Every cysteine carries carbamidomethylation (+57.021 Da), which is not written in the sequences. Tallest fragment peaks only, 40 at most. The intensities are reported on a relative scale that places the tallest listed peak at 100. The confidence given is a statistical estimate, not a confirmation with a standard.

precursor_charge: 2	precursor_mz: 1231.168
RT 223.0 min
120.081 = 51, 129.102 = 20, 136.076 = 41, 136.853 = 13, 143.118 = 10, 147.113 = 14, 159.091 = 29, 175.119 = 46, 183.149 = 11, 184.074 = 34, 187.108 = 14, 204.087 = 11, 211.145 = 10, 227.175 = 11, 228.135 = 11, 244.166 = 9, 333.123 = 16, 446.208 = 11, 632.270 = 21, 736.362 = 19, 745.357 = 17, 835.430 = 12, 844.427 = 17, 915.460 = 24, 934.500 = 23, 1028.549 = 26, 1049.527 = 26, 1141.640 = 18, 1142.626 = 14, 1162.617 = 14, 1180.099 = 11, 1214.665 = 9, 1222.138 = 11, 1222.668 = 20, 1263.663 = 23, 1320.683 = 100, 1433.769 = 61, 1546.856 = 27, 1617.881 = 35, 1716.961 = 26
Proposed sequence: NSMLADIVAIIGTLDVVFGEIDR
Probability: 99%
Theoretical neutral mass: 2460.2934 Da | Share of listed intensity explained: 73% | Cleavages seen: 15 of 22 | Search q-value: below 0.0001 | Protein match: Complex I-49kD (732900, Q1HQ80) | Position in protein: 444-466 | Organism: Bombyx mori | Observed mass: 2460.321 Da | Residues whose order the peaks leave open: N1-M3, A5-D6, F18-D22
Assigned peaks:
imm(F) 120.08
y1 175.12
b2-H2O 184.07
internal-II 227.18
b3 333.12
b4 446.21
b6 632.27
y6 736.36
b7 745.36
y7 835.43
b8 844.43
b9 915.46
y8 934.50
b10 1028.55
y9 1049.53
b11 1141.64
y10 1162.62
precursor-H2O^2+ 1222.14
y11 1263.66
y12 1320.68
y13 1433.77
y14 1546.86
y15 1617.88
y16 1716.96

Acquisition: The biological material was derived from Bombyx mori. Proteins were proteolysed with trypsin. Instrument: Q Exactive HF, HCD.